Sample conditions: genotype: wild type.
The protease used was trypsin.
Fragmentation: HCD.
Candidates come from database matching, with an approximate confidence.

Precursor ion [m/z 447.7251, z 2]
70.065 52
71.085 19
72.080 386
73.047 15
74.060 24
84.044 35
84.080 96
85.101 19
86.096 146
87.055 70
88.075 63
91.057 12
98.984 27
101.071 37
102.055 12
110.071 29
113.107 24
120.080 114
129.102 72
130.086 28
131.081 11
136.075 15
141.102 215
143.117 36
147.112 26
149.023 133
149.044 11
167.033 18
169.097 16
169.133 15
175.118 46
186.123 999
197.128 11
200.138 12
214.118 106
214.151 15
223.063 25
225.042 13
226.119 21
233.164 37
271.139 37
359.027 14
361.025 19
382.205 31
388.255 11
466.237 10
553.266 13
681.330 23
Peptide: [Carbamidomethyl]-GVGASGSFR, probability 0.45; alternatively another sequence or form, probability 0.55
Ion assignments:
Imm-V: 72.080
a1: 87.055
Imm-F: 120.080
y1: 175.118
a2: 186.123
b2: 214.118
b3: 271.139
y4: 466.237
y5: 553.266
y7: 681.330